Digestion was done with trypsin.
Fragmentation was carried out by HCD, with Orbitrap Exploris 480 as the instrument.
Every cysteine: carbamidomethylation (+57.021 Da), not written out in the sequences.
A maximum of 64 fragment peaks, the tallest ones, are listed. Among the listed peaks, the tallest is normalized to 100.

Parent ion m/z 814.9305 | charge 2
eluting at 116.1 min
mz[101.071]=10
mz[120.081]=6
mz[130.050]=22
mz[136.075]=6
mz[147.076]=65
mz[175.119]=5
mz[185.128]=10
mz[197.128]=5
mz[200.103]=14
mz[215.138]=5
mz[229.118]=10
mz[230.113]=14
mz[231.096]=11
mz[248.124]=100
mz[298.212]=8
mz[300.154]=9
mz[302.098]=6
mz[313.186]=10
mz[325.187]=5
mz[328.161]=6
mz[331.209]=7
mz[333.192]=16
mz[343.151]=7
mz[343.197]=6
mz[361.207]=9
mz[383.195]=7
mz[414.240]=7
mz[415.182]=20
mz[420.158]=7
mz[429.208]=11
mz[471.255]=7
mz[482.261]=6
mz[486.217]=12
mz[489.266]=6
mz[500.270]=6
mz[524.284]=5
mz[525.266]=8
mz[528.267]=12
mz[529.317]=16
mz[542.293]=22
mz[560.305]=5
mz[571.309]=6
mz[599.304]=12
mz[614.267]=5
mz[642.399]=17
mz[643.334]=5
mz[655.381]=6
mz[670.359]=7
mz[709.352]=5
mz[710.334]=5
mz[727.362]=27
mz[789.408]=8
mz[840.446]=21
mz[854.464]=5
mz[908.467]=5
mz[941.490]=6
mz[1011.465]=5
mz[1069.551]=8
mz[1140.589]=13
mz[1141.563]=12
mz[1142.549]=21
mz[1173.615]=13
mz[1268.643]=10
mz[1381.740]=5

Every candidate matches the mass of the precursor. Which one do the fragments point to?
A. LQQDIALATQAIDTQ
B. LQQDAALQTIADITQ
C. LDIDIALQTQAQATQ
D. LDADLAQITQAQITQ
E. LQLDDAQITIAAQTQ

Option D, LDADLAQITQAQITQ. Tally of matched b and y ions: 3 for A, 5 for B, 4 for C, 18 for D and 3 for E.

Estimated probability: 99%
Fragment ions: Imm-Q = 101.071 | y1-NH3 = 130.050 | y1 = 147.076 | int LA = 185.128 | int IT-H2O = 197.128 | int AQ = 200.103 | int IT = 215.138 | b2 = 229.118 | y2-H2O = 230.113 | y2-NH3 = 231.096 | y2 = 248.124 | b3 = 300.154 | int DAD = 302.098 | int LAQ = 313.186 | int QAQ = 328.161 | y3-H2O = 343.197 | y3 = 361.207 | b4 = 415.182 | int TQAQ = 429.208 | y4-H2O = 471.255 | y4 = 489.266 | a5 = 500.270 | b5 = 528.267 | y5-H2O = 542.293 | y5 = 560.305 | a6 = 571.309 | b6 = 599.304 | b7-H2O = 709.352 | b7-NH3 = 710.334 | b7 = 727.362 | y7 = 789.408 | b8 = 840.446 | b9 = 941.490 | b10 = 1069.551 | b11 = 1140.589 | b12 = 1268.643 | b13 = 1381.740